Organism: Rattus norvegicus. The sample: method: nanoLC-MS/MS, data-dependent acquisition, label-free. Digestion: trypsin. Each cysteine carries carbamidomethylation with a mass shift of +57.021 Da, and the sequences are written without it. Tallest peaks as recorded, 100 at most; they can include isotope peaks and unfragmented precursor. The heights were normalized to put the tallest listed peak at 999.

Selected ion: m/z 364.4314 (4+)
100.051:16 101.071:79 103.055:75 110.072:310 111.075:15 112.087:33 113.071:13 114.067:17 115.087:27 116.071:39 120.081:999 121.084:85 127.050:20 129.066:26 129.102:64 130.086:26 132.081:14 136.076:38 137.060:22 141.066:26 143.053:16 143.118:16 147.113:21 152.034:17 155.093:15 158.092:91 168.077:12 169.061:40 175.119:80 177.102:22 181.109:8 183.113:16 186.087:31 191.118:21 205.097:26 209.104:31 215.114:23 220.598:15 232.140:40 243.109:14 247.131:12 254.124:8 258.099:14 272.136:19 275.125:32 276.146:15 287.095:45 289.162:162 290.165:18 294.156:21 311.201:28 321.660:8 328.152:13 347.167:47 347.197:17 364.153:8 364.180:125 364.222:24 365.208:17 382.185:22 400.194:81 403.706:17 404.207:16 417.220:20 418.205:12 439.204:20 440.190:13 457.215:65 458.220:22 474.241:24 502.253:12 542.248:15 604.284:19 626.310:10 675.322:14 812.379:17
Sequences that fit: {"FGQGVHHAFGQGGR": "99%"}
PTMs: none | Theoretical neutral mass: 1453.6963 Da | Neutral mass: 1453.696 Da | Residues the ladder does not order: F1-G2, Q3-H6, A8-F9
Peak annotations:
ion	m/z
immonium F	120.08
immonium H	110.07
y3	289.16
y1-NH3	158.09
immonium F isotope	121.08
y4-NH3	400.19
y1	175.12
immonium Q	101.07
y5-NH3	457.22
y2	232.14
immonium R-NH3	112.09
int HH	275.13
int GQ	186.09
int HA	209.10
b2	205.10
y5	474.24
y2-NH3	215.11
b7(2+)	382.19
a2	177.10
y5-NH3 isotope	458.22
int GVH	294.16
y4	417.22
y6-NH3	604.28
y3-NH3	272.14
y3 isotope	290.17
y8-NH3	812.38
immonium H isotope	111.08
y7-NH3	675.32
int GQG	243.11
int HH-CO	247.13
b6	626.31
int HA-CO	181.11